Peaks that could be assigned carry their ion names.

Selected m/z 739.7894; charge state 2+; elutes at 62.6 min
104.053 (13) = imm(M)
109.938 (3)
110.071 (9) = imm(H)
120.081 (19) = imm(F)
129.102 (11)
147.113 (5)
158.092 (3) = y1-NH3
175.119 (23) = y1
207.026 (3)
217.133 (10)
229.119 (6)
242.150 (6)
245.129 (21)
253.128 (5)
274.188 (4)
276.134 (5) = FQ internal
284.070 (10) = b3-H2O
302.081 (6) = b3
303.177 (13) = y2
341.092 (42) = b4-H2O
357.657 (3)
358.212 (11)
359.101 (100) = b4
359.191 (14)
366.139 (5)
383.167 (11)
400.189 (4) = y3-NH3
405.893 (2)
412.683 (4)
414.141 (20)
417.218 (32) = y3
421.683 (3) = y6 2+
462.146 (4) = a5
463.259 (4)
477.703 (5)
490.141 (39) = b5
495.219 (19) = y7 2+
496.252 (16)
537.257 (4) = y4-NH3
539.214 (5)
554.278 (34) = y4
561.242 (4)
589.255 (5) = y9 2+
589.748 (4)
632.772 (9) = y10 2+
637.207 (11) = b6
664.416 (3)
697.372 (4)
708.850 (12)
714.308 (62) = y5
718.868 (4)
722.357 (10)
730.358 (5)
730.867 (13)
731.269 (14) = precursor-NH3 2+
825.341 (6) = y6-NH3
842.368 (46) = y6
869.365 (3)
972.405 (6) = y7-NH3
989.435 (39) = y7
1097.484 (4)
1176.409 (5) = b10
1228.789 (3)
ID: C[Pyro-carbamidomethyl]ASGMFQC[Carbamidomethyl]HNQR
Assignment confidence: 75%
Runners-up: another sequence or form, 25%

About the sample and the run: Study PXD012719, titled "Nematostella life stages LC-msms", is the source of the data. Source species: Nematostella vectensis. The protein sample was treated with trypsin for digestion. Fragmentation by HCD; spectra measured on Q Exactive.